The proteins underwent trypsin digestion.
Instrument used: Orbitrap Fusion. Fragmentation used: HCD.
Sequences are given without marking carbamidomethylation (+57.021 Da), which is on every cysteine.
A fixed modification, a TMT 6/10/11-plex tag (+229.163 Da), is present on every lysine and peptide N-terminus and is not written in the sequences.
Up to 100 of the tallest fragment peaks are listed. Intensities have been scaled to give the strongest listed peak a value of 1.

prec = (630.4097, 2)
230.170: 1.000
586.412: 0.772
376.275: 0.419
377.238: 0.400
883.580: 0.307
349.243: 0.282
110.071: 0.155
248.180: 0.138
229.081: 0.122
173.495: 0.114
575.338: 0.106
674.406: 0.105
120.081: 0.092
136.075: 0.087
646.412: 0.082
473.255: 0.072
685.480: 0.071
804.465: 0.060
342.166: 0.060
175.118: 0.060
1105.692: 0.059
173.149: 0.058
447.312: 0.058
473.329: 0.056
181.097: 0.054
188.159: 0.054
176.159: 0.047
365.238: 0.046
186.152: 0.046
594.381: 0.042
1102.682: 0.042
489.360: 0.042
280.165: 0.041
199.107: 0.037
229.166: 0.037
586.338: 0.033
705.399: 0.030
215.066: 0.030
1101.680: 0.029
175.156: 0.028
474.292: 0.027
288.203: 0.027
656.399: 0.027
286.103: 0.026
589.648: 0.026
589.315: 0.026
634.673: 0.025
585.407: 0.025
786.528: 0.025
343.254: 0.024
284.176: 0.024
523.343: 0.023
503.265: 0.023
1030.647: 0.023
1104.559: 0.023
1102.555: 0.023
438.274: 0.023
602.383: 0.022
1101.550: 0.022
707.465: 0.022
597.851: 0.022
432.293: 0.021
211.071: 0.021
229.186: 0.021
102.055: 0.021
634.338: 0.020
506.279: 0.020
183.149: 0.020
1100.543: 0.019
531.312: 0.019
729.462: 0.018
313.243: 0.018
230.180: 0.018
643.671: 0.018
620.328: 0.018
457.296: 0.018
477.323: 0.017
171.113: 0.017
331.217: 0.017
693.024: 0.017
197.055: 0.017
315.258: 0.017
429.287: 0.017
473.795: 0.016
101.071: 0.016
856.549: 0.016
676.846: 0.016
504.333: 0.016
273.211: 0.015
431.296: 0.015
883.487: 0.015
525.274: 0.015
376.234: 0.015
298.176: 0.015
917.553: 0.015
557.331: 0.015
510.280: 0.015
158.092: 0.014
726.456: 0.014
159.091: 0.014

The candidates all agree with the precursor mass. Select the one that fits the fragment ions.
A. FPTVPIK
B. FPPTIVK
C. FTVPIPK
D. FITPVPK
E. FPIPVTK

Answer: A

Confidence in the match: 99%
Interpreted peaks: 230.17 [cleaved tag], 586.41 [y3], 376.28 [y1], 377.24 [b1], 883.58 [y6], 349.24 [a1], 575.34 [b3], 674.41 [b4], 120.08 [immonium F], 646.41 [a4], 685.48 [y4], 181.10 [PT-H2O internal], 489.36 [y2], 280.17 [PTV-H2O internal], 199.11 [PT internal], 474.29 [b2], 656.40 [b4-H2O], 786.53 [y5], 171.11 [PT-CO internal], 298.18 [PTV internal], 557.33 [b3-H2O]